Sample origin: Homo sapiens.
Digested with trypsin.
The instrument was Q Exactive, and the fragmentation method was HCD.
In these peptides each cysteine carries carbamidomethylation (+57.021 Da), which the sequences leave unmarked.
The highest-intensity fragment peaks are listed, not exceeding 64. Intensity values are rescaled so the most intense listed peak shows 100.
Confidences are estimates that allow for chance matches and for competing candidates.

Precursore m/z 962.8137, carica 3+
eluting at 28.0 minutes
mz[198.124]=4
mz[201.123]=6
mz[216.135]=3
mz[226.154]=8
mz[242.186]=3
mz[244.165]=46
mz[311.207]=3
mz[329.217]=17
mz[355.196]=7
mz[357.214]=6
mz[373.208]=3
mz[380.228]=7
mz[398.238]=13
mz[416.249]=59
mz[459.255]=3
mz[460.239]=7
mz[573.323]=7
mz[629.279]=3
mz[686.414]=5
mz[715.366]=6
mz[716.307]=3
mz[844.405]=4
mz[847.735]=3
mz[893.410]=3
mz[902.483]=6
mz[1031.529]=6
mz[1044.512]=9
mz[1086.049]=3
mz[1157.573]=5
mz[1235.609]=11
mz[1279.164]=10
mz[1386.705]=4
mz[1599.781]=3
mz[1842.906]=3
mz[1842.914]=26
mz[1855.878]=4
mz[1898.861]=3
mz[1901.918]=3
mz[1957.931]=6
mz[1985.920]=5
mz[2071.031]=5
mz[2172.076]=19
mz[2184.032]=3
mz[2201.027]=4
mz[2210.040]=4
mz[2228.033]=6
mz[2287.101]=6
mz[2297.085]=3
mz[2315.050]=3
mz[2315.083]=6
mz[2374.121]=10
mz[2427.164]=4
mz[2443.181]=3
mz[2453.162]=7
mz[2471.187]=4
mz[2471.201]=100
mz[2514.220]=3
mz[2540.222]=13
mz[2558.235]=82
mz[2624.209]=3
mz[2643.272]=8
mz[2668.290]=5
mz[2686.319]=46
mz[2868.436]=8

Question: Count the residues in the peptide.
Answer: Residue count: 26.

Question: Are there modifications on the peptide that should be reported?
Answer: Yes, it bears deamidation on Q24.

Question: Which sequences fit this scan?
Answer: SLKSPSDTLDGRNENLQESEILSQ[+0.9840]PK [confident]

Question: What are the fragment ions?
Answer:
  198.124 internal-KS-H2O
  201.123 b2
  216.135 internal-KS
  226.154 y2-H2O
  242.186 internal-LK
  244.165 y2
  311.207 b3-H2O
  329.217 b3
  355.196 y3-H2O
  373.208 y3
  398.238 b4-H2O
  416.249 b4
  460.239 y4
  573.323 y5
  629.279 internal-PSDTLD
  686.414 y6
  715.366 b7
  902.483 y8
  1031.529 y9
  1044.512 b10
  1157.573 b21++
  1386.705 y12
  1842.914 y16
  1957.931 y17
  2071.031 y18
  2172.076 y19
  2201.027 b20
  2287.101 y20
  2297.085 b21-NH3
  2374.121 y21
  2427.164 b22
  2453.162 y22-H2O
  2471.187 y22
  2514.220 b23
  2540.222 y23-H2O
  2558.235 y23
  2643.272 b24
  2668.290 y24-H2O
  2686.319 y24

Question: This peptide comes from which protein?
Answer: Partner and localizer of BRCA2 (PALB2, Q86YC2), residues 354 to 379.

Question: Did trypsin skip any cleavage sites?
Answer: It contains 2, located after K3 and R12.